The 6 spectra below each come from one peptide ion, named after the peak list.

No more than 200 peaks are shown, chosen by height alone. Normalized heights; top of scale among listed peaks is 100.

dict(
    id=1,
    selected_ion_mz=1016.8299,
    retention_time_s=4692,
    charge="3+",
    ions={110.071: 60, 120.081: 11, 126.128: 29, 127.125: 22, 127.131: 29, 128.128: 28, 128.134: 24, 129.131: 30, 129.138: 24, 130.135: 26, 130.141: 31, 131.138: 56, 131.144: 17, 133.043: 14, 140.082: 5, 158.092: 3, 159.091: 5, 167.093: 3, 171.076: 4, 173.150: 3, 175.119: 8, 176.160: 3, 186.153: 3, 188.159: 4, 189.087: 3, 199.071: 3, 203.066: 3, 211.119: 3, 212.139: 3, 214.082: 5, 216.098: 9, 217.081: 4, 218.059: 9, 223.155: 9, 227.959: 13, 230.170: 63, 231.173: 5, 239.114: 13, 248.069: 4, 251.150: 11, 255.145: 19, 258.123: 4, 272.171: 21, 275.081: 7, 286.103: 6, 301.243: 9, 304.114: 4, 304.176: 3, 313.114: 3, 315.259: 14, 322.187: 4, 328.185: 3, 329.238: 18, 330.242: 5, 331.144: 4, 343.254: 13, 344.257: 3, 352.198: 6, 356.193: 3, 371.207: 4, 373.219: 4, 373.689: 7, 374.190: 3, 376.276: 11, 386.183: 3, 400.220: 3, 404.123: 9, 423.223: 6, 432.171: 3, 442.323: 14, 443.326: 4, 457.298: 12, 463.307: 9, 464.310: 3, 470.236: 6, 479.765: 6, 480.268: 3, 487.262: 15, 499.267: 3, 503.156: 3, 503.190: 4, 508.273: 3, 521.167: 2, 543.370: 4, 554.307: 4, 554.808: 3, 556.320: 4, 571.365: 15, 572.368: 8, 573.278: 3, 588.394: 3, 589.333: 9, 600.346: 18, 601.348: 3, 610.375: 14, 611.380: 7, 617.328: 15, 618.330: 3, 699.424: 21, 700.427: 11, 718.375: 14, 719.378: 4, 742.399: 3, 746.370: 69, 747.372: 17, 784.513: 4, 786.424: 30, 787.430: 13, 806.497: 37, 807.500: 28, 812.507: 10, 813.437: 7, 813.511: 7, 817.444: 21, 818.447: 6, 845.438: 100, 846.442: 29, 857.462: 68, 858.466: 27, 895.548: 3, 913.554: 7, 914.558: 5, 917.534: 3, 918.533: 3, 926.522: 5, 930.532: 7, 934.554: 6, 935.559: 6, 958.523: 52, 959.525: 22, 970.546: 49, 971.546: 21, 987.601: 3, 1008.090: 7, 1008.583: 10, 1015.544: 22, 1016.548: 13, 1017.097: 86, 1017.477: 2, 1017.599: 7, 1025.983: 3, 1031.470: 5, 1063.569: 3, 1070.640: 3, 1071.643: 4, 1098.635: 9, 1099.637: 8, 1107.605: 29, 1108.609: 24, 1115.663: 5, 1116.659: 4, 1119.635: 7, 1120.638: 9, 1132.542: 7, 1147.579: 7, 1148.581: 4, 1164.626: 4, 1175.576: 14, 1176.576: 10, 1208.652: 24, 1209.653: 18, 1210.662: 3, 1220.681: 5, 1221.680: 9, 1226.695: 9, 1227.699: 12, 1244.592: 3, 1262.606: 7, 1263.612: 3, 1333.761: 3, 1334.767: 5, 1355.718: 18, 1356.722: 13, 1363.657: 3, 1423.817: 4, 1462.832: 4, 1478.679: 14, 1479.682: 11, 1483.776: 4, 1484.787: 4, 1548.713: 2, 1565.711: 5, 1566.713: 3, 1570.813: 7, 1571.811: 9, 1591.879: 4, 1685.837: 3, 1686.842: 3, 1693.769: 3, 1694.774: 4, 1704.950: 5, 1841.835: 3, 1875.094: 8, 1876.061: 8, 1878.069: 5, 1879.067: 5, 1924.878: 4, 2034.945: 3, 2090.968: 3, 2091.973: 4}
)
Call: [+229.1629]-INC[+57.0215]EVIGC[+57.0215]STDSQFTHLAWINTPR
Estimated confidence: confident
Alternatives: nothing close
PTMs: a TMT 6/10/11-plex tag on the N-terminus, carbamidomethylation on C3 and carbamidomethylation on C8
Formula: C129[13C]4H207N36[15N]O41S2
Matched intensity: 70%
Annotated peaks: immonium H at 110.071; immonium F at 120.081; reporter at 126.128; reporter at 127.125; reporter at 127.131; reporter at 128.128; reporter at 128.134; reporter at 129.131; reporter at 129.138; reporter at 130.135; reporter at 130.141; reporter at 131.138; reporter at 131.144; immonium C(cam) at 133.043; y1-NH3 at 158.092; immonium W at 159.091; int(ST-H2O) at 171.076; y1 at 175.119; int(ST) at 189.087; int(TD-H2O) at 199.071; int(DS) at 203.066; int(TH-CO) at 211.119; int(SQ) at 216.098; int(TD) at 217.081; int(GC[+57.0215]) at 218.059; int(HL-CO) at 223.155; cleaved tag at 230.170; cleaved tag iso1 at 231.173; int(TH) at 239.114; int(C[+57.0215]S) at 248.069; int(HL) at 251.150; y2-NH3 at 255.145; int(AW) at 258.123; y2 at 272.171; int(NC[+57.0215]) at 275.081; int(STD-H2O) at 286.103; int(STD) at 304.114; a1 at 315.259; int(HLA) at 322.187; int(IGC[+57.0215]) at 331.144; b1 at 343.254; b1 iso1 at 344.257; int(THL) at 352.198; y3-NH3 at 356.193; int(LAW) at 371.207; y3 at 373.219; int(FTH) at 386.183; int(NC[+57.0215]E) at 404.123; int(TDSQ) at 432.171; b2 at 457.298; y4-NH3 at 470.236; y4 at 487.262; int(FTHL) at 499.267; int(NC[+57.0215]EV) at 503.190; y9++ at 554.307; y9++ iso1 at 554.808; a3 at 589.333; y5 at 600.346; y5 iso1 at 601.348; b3 at 617.328; b3 iso1 at 618.330; a4 at 718.375; a4 iso1 at 719.378; y12++ at 742.399; b4 at 746.370; b4 iso1 at 747.372; y6 at 786.424; y6 iso1 at 787.430; a5 at 817.444; a5 iso1 at 818.447; b5 at 845.438; b5 iso1 at 846.442; y7 at 857.462; y7 iso1 at 858.466; a6 at 930.532; b6 at 958.523; b6 iso1 at 959.525; y8 at 970.546; y8 iso1 at 971.546; b16-NH3++ at 1031.470; y9 at 1107.605; y9 iso1 at 1108.609; a8 at 1147.579; a8 iso1 at 1148.581; b8 at 1175.576; b8 iso1 at 1176.576; y10 at 1208.652; y10 iso1 at 1209.653; y10 iso2 at 1210.662; b9-H2O at 1244.592; b9 at 1262.606; b9 iso1 at 1263.612; y11 at 1355.718; y11 iso1 at 1356.722; b10 at 1363.657; b11 at 1478.679; b11 iso1 at 1479.682; y12 at 1483.776; y12 iso1 at 1484.787; b12 at 1565.711; b12 iso1 at 1566.713; y13 at 1570.813; y13 iso1 at 1571.811; y14 at 1685.837; y14 iso1 at 1686.842; b13 at 1693.769; b13 iso1 at 1694.774; y18 at 2090.968; y18 iso1 at 2091.973

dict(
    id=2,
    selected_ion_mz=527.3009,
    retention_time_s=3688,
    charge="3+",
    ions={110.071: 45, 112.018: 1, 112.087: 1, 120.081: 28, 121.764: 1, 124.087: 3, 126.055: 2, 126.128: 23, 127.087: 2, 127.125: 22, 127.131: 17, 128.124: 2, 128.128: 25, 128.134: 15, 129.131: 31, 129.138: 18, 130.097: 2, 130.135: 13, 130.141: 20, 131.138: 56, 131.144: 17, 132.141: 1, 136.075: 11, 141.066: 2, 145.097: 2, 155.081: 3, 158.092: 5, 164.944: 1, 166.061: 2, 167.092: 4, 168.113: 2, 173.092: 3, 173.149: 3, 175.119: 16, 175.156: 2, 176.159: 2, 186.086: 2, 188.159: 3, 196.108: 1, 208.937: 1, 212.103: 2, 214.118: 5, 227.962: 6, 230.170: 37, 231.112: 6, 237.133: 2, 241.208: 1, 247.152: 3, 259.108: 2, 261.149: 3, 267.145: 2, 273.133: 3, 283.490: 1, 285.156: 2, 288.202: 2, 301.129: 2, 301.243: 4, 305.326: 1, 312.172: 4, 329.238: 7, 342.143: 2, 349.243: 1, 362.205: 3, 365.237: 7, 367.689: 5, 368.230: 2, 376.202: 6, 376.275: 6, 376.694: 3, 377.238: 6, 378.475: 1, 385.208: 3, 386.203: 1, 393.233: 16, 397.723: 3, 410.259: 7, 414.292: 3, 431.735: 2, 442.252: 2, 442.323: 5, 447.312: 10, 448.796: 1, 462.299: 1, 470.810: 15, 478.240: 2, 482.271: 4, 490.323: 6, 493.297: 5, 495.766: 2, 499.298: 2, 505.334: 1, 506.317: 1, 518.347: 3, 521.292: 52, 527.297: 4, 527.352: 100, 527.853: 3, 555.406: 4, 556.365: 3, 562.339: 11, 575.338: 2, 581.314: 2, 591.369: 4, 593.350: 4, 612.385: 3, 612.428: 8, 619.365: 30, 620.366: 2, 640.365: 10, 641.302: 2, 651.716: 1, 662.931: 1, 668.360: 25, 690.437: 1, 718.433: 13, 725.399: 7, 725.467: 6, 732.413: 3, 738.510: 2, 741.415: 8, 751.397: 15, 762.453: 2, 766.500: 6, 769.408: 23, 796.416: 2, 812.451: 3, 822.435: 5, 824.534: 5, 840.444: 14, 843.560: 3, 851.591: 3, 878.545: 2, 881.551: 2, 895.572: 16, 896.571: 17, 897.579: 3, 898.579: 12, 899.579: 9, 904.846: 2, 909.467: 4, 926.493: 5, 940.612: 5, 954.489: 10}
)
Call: [+229.1629]-FIEVHYDAK[+229.1629]
Estimated confidence: confident
Alternatives: nothing close
PTMs: a TMT 6/10/11-plex tag on the N-terminus and a TMT 6/10/11-plex tag on K9
Formula: C69[13C]8H116N14[15N]2O19
Matched intensity: 48%
From protein: Myosin heavy chain 95F (jar, Q01989)
Annotated peaks: immonium H at 110.071; immonium F at 120.081; reporter at 126.128; reporter at 127.125; reporter at 127.131; reporter at 128.124; reporter at 128.128; reporter at 128.134; reporter at 129.131; reporter at 129.138; reporter at 130.135; reporter at 130.141; reporter at 131.138; reporter at 131.144; reporter iso1 at 132.141; immonium Y at 136.075; cleaved tag at 230.170; a1 at 349.243; y1 at 376.275; b1 at 377.238; y5++ at 431.735; y2 at 447.312; b2 at 490.323; p-H2O+++ at 521.292; p+++ at 527.297; y3 at 562.339; a3 at 591.369; b3 at 619.365; b3 iso1 at 620.366; a4 at 690.437; b4 at 718.433; y4 at 725.399

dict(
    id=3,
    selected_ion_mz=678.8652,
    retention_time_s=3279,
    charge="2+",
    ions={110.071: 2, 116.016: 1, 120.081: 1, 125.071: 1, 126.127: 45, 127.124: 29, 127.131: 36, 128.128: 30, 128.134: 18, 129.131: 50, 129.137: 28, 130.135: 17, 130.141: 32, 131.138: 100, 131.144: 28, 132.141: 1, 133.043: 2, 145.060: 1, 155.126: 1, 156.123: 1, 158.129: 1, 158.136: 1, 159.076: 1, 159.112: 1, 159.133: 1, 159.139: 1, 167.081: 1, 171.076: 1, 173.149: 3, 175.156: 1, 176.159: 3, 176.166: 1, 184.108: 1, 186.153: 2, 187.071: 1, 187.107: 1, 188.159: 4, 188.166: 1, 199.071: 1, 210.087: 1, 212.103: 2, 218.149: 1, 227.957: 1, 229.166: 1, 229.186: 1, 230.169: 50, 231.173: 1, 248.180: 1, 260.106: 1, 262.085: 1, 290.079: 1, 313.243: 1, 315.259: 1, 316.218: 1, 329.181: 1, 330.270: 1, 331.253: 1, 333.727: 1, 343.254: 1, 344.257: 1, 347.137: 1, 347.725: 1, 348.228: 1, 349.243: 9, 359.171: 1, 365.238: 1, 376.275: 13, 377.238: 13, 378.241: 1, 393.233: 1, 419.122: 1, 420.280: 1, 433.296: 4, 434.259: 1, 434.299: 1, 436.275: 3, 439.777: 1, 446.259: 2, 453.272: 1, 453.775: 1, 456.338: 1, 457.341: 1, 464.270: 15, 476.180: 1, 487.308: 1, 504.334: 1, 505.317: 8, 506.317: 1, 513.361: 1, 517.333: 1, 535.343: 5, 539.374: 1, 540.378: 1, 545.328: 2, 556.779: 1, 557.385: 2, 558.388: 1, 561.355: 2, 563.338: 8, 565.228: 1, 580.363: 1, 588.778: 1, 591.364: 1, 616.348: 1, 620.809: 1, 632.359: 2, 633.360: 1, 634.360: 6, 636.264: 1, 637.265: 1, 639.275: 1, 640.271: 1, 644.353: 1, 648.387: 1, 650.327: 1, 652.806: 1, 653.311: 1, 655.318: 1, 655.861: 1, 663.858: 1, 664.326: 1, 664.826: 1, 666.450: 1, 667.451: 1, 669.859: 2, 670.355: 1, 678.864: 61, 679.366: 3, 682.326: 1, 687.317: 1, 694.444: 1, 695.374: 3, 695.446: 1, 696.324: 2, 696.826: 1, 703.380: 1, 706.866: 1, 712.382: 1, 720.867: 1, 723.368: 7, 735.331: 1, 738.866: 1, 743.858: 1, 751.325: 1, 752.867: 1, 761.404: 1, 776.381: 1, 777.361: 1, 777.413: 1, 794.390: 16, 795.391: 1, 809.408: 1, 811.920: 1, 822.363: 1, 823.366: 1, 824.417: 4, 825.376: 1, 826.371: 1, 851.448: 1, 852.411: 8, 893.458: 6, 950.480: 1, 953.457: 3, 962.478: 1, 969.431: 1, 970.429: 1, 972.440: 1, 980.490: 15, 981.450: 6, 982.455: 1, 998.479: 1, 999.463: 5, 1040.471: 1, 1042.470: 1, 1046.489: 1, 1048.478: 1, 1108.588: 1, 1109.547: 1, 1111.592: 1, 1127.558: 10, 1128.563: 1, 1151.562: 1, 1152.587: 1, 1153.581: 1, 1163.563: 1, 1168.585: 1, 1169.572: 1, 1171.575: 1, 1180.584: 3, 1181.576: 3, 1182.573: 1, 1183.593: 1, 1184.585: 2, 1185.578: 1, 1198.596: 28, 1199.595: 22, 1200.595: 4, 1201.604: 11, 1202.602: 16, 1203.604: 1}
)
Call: [+229.1629]-FSVC[+57.0215]EEK[+229.1629]
Estimated confidence: confident
Alternatives: nothing close
PTMs: a TMT 6/10/11-plex tag on the N-terminus, carbamidomethylation on C4 and a TMT 6/10/11-plex tag on K7
Formula: C54[13C]8H99N11[15N]2O18S
Matched intensity: 77%
From protein: Apolipophorins (apolpp, Q9V496)
Annotated peaks: immonium F at 120.081; reporter at 126.127; reporter at 127.124; reporter at 127.131; reporter at 128.128; reporter at 128.134; reporter at 129.131; reporter at 129.137; reporter at 130.135; reporter at 130.141; reporter at 131.138; reporter at 131.144; reporter iso1 at 132.141; immonium C(cam) at 133.043; int(SV-CO) at 159.112; int(SV) at 187.107; cleaved tag at 230.169; cleaved tag iso1 at 231.173; int(VC[+57.0215]) at 260.106; int(C[+57.0215]E-CO) at 262.085; int(C[+57.0215]E) at 290.079; int(SVC[+57.0215]) at 347.137; a1 at 349.243; y1 at 376.275; b1 at 377.238; b1 iso1 at 378.241; int(C[+57.0215]EE) at 419.122; a2 at 436.275; b2-H2O at 446.259; b2 at 464.270; int(SVC[+57.0215]E) at 476.180; y2-H2O at 487.308; y2 at 505.317; y2 iso1 at 506.317; a3 at 535.343; b3-H2O at 545.328; b3 at 563.338; y3-H2O at 616.348; y3 at 634.360; p-H2O++ at 669.859; p-H2O++ iso1 at 670.355; p++ at 678.864; p++ iso1 at 679.366; a4 at 695.374; b4 at 723.368; y4-H2O at 776.381; y4-NH3 at 777.361; y4 at 794.390; y4 iso1 at 795.391; a5 at 824.417; b5 at 852.411; y5 at 893.458; a6 at 953.457; y6-H2O at 962.478; y6 at 980.490; b6 at 981.450; b6 iso1 at 982.455

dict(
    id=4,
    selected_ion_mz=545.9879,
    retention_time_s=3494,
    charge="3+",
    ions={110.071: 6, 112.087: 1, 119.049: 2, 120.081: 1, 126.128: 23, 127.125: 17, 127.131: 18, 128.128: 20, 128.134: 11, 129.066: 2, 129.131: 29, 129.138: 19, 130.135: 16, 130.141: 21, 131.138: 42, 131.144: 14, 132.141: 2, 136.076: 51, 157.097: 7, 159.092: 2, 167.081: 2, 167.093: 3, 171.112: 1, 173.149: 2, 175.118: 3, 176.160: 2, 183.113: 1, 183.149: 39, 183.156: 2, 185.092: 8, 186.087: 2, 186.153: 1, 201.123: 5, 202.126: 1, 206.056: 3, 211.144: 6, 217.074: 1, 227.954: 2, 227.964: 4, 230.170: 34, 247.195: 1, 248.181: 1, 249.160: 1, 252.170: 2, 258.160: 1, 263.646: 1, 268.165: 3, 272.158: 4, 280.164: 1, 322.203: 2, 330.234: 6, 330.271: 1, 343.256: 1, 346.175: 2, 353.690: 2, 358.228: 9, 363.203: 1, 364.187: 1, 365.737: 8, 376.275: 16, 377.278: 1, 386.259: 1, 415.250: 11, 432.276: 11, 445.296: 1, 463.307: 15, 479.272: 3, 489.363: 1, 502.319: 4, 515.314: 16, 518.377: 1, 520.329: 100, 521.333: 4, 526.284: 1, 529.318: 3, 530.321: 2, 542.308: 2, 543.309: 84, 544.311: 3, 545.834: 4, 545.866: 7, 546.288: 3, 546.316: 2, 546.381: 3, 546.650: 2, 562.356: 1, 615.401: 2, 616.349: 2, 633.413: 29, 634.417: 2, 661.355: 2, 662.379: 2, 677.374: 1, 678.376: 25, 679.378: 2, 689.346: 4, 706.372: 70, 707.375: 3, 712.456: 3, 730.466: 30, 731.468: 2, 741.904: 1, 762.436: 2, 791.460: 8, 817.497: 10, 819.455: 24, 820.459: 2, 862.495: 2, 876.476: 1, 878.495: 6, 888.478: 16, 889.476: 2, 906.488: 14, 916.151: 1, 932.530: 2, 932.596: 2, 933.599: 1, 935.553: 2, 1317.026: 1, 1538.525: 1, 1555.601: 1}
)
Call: [+229.1629]-QGQYLSPIGSK[+229.1629]
Estimated confidence: confident
Alternatives: nothing close
PTMs: a TMT 6/10/11-plex tag on the N-terminus and a TMT 6/10/11-plex tag on K11
Formula: C68[13C]8H124N16[15N]2O21
Matched intensity: 88%
From protein: Protein singed (sn, Q24524)
Annotated peaks: reporter at 126.128; reporter at 127.125; reporter at 127.131; reporter at 128.128; reporter at 128.134; reporter at 129.131; reporter at 129.138; reporter at 130.135; reporter at 130.141; reporter at 131.138; reporter at 131.144; reporter iso1 at 132.141; immonium Y at 136.076; int(SP-CO) at 157.097; int(SP-H2O) at 167.081; int(IG) at 171.112; int(LS-H2O) at 183.113; int(PI-CO) at 183.149; int(SP) at 185.092; int(GQ) at 186.087; int(LS) at 201.123; int(LS) iso1 at 202.126; int(PI) at 211.144; cleaved tag at 230.170; int(PIG) at 268.165; a1 at 330.234; int(YLS-H2O) at 346.175; b1 at 358.228; int(YLS) at 364.187; y5++ at 365.737; y1 at 376.275; y1 iso1 at 377.278; b2 at 415.250; y2-H2O at 445.296; y2 at 463.307; y3-H2O at 502.319; a3 at 515.314; y3 at 520.329; y3 iso1 at 521.333; b3-NH3 at 526.284; b3 at 543.309; b3 iso1 at 544.311; y4-H2O at 615.401; y4 at 633.413; y4 iso1 at 634.417; a4 at 678.376; a4 iso1 at 679.378; b4-NH3 at 689.346; b4 at 706.372; b4 iso1 at 707.375; y5-H2O at 712.456; y5 at 730.466; y5 iso1 at 731.468; a5 at 791.460; y6 at 817.497; b5 at 819.455; b5 iso1 at 820.459; a6 at 878.495; b6-H2O at 888.478; b6-H2O iso1 at 889.476; b6 at 906.488

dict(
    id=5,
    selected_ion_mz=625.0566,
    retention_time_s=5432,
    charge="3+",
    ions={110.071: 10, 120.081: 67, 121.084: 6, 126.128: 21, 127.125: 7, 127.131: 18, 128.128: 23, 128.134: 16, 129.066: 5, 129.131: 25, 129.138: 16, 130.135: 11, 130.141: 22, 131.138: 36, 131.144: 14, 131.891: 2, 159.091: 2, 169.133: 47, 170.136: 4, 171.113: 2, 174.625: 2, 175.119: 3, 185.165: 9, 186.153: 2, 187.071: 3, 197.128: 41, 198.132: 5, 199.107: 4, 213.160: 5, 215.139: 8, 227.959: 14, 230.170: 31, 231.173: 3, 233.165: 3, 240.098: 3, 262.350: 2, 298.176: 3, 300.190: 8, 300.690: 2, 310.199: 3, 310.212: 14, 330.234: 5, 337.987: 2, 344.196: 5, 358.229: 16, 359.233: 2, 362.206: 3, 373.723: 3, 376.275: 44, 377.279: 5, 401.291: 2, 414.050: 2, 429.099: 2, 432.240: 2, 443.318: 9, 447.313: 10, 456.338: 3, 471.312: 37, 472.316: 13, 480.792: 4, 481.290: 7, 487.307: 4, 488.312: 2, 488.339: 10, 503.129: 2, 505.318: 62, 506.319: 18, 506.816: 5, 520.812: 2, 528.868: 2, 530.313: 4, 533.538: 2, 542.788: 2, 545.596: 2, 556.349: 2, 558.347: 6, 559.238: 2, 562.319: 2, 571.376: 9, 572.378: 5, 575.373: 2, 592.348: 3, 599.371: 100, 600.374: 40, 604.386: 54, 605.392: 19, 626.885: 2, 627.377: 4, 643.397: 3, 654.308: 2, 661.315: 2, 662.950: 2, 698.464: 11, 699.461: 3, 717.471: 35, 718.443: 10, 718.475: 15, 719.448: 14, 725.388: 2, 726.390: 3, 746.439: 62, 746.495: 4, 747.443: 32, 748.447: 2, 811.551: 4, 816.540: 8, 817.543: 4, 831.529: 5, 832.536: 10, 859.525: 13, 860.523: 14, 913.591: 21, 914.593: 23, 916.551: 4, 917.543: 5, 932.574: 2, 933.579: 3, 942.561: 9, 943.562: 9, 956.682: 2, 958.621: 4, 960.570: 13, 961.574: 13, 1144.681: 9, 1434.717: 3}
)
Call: [+229.1629]-GALQFLTPVLVEK[+229.1629]
Estimated confidence: confident
Alternatives: nothing close
PTMs: a TMT 6/10/11-plex tag on the N-terminus and a TMT 6/10/11-plex tag on K13
Formula: C83[13C]8H151N17[15N]2O22
Matched intensity: 83%
From protein: Importin subunit beta (Fs(2)Ket, O18388)
Annotated peaks: immonium F at 120.081; immonium F iso1 at 121.084; reporter at 126.128; reporter at 127.125; reporter at 127.131; reporter at 128.128; reporter at 128.134; reporter at 129.131; reporter at 129.138; reporter at 130.135; reporter at 130.141; reporter at 131.138; reporter at 131.144; int(PV-CO) at 169.133; int(PV-CO) iso1 at 170.136; int(TP-CO) at 171.113; int(VL-CO) at 185.165; int(PV) at 197.128; int(PV) iso1 at 198.132; int(TP) at 199.107; int(VL) at 213.160; int(LT) at 215.139; cleaved tag at 230.170; cleaved tag iso1 at 231.173; int(TPV) at 298.176; int(PVL) at 310.212; a2 at 330.234; int(FLT-H2O) at 344.196; b2 at 358.229; b2 iso1 at 359.233; int(FLT) at 362.206; y1 at 376.275; y1 iso1 at 377.279; a3 at 443.318; b3 at 471.312; b3 iso1 at 472.316; y2-H2O at 487.307; y2-H2O iso1 at 488.312; y2 at 505.318; y2 iso1 at 506.319; a4 at 571.376; a4 iso1 at 572.378; b4 at 599.371; b4 iso1 at 600.374; y3 at 604.386; y3 iso1 at 605.392; y4-H2O at 699.461; y4 at 717.471; a5 at 718.443; y4 iso1 at 718.475; b5 at 746.439; b5 iso1 at 747.443; b5 iso2 at 748.447; y5 at 816.540; y5 iso1 at 817.543; a6 at 831.529; b6 at 859.525; b6 iso1 at 860.523; y6 at 913.591; y6 iso1 at 914.593; a7 at 932.574; b7-H2O at 942.561; b7-H2O iso1 at 943.562; b7 at 960.570; b7 iso1 at 961.574

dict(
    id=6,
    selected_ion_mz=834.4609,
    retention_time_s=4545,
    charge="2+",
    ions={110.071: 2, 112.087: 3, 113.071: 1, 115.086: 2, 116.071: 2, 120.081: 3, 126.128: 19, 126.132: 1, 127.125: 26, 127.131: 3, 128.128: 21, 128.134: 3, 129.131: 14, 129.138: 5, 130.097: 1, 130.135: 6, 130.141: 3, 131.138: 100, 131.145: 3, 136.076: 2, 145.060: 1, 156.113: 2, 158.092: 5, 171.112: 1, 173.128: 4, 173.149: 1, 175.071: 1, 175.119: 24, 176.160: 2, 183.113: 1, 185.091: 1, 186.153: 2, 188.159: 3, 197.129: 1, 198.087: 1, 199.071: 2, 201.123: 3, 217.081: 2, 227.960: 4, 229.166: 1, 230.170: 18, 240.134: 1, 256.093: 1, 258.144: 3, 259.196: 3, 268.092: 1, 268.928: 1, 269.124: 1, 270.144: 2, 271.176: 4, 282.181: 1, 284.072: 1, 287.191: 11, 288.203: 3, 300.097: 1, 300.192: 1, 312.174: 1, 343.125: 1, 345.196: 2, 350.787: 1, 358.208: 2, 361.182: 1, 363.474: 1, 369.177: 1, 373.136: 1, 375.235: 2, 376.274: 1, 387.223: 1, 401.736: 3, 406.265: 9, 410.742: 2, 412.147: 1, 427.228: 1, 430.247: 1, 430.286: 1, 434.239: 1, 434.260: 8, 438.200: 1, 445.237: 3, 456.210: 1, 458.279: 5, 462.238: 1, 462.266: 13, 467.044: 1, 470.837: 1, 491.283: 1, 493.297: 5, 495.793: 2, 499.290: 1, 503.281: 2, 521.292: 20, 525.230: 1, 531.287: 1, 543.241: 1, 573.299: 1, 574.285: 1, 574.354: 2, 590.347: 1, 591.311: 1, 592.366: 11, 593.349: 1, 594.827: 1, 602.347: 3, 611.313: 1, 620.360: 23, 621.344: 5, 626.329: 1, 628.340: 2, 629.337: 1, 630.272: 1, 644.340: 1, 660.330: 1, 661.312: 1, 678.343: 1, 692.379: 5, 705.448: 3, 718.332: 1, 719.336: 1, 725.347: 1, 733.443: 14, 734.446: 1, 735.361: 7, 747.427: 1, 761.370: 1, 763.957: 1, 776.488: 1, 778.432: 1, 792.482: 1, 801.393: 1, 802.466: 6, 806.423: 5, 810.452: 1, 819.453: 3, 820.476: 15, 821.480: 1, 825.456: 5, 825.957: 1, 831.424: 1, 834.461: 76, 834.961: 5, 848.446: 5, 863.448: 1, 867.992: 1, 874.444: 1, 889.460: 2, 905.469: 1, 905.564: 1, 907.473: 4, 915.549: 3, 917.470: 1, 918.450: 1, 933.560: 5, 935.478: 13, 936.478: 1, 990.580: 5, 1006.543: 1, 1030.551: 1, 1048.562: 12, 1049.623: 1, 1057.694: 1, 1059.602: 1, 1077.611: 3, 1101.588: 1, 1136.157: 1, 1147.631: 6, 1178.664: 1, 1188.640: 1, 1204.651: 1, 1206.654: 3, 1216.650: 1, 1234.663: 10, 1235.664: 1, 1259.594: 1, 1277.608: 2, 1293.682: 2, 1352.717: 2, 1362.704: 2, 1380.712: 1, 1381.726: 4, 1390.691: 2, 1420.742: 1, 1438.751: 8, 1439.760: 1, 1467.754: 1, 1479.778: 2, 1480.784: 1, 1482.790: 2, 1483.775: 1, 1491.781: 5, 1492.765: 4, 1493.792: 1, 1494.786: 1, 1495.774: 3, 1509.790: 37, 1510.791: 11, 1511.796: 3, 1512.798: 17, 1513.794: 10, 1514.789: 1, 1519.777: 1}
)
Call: [+229.1629]-GFSVISLGSESSLR
Estimated confidence: confident
Alternatives: nothing close
PTMs: a TMT 6/10/11-plex tag on the N-terminus
Formula: C70[13C]4H123N18[15N]O24
Matched intensity: 74%
From protein: Cleavage and polyadenylation specificity factor subunit 6 (Cpsf6, Q9VSH4)
Annotated peaks: immonium R-NH3 at 112.087; immonium F at 120.081; reporter at 126.128; reporter at 126.132; reporter at 127.125; reporter at 127.131; reporter at 128.128; reporter at 128.134; reporter at 129.131; reporter at 129.138; reporter at 130.135; reporter at 130.141; reporter at 131.138; reporter at 131.145; int(GS) at 145.060; y1-NH3 at 158.092; int(LG) at 171.112; int(IS-CO) at 173.128; int(SS) at 175.071; y1 at 175.119; int(IS-H2O) at 183.113; int(SE-H2O) at 199.071; int(IS) at 201.123; int(SE) at 217.081; cleaved tag at 230.170; int(SLG-H2O) at 240.134; int(SLG) at 258.144; a1 at 259.196; y2-NH3 at 271.176; int(SVI-H2O) at 282.181; b1 at 287.191; y2 at 288.203; int(SVI) at 300.192; y3-NH3 at 358.208; y3 at 375.235; int(SVIS) at 387.223; a2 at 406.265; b2 at 434.260; y4-NH3 at 445.237; y4 at 462.266; a3 at 493.297; b3-H2O at 503.281; b3 at 521.292; y5-H2O at 573.299; y5-NH3 at 574.285; y5 at 591.311; a4 at 592.366; b4-H2O at 602.347; b4 at 620.360; y6-H2O at 660.330; y6-NH3 at 661.312; y6 at 678.343; a5 at 705.448; y7-NH3 at 718.332; y7-NH3 iso1 at 719.336; b5 at 733.443; b5 iso1 at 734.446; y7 at 735.361; a6 at 792.482; b6-H2O at 802.466; b6 at 820.476; b6 iso1 at 821.480; p-H2O++ at 825.456; p-H2O++ iso1 at 825.957; y8-NH3 at 831.424; p++ at 834.461; p++ iso1 at 834.961; y8 at 848.446; a7 at 905.564; b7-H2O at 915.549; y9-H2O at 917.470; y9-NH3 at 918.450; b7 at 933.560; y9 at 935.478; y9 iso1 at 936.478; b8 at 990.580; y10-H2O at 1030.551; y10 at 1048.562; a9 at 1049.623; b9-H2O at 1059.602; b9 at 1077.611; y11 at 1147.631; a10 at 1178.664; b10-H2O at 1188.640; b10 at 1206.654; y12-H2O at 1216.650; y12 at 1234.663; y12 iso1 at 1235.664; b11 at 1293.682; a12 at 1352.717; b12-H2O at 1362.704; b12 at 1380.712; y13 at 1381.726; b13 at 1493.792; b13 iso1 at 1494.786

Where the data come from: Source species: Drosophila melanogaster. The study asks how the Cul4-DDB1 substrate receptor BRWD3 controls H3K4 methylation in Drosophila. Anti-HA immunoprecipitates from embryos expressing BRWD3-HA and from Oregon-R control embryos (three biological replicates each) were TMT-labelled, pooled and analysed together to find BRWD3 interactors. Enzyme: trypsin. Fragment spectra were generated by HCD and measured on Orbitrap Fusion.